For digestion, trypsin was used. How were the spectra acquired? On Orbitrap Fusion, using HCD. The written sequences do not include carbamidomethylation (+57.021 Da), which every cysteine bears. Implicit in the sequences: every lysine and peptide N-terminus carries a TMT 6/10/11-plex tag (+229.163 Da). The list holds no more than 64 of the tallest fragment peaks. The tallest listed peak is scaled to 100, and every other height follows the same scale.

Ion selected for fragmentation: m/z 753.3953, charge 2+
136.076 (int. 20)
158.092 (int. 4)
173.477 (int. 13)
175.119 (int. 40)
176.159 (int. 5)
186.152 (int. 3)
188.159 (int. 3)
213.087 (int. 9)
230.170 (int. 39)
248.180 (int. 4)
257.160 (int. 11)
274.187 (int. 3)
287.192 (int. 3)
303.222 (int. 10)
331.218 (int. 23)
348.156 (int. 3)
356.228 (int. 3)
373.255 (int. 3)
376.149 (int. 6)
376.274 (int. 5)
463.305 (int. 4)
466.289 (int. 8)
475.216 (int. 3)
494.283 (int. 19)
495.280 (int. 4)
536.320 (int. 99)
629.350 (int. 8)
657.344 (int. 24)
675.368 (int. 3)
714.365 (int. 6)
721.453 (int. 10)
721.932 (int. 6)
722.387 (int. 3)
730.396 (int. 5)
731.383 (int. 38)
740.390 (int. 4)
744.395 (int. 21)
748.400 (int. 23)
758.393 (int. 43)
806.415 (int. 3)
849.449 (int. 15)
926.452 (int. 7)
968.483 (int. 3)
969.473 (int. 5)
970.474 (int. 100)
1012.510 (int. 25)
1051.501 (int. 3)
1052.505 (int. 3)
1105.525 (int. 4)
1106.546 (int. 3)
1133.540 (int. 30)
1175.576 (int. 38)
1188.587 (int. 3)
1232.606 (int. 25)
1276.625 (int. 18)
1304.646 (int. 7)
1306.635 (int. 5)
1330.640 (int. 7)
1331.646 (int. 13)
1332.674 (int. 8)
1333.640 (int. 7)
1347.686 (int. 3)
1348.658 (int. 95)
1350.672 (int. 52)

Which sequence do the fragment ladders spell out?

Precursor at m/z 753.3953 and 2+, hence neutral mass 1504.776 Da.

Stepping through the y ions from the C-terminus, beginning from water plus a proton (19.018):
y1 175.119: +156.101 = R
y2 274.187: +99.068 = V
y3 373.255: +99.068 = V
y4 536.320: +163.065 = Y
y6 748.400: +212.080 = a gap that may be D + P (this step gives no order)
y7 849.449: +101.049 = T
y8 1012.510: +163.061 = Y
y9 1175.576: +163.066 = Y
What is left from the last y ion to MH+: 330.21 = T with the terminal +229.16

In the b series, reading runs from the N-terminus and begins at a proton (1.007):
b1 331.218: +330.211 = T with the terminal +229.16
b2 494.283: +163.065 = Y
b3 657.344: +163.061 = Y
b4 758.393: +101.049 = T
b6 970.474: +212.081 = a gap that may be D + P (this step gives no order)
b7 1133.540: +163.066 = Y
b8 1232.606: +99.066 = V
Taking water and the last b ion from MH+ leaves 255.17 = a gap that may be R + V (this step gives no order)

Together the steps give TYYT[212.081]YVVR, with each open stretch written as its mass.

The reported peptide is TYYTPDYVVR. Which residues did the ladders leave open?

- PD: calculated 212.080, observed 212.081
Its calculated mass is 1504.776 Da, and the precursor gives 1504.776.

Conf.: 0.99
Annotated peaks:
175.119,y1
274.187,y2
373.255,y3
536.320,y4
748.400,y6
849.449,y7
1012.510,y8
1175.576,y9
331.218,b1
494.283,b2
657.344,b3
758.393,b4
970.474,b6
1133.540,b7
1232.606,b8
158.092,y1-NH3
257.160,y2-NH3
356.228,y3-NH3
730.396,y6-H2O
303.222,a1
466.289,a2
629.350,a3
744.395,p-H2O^2
213.087,internal PD
376.149,internal PDY
475.216,internal PDYV
136.076,Y immonium
230.170,cleaved tag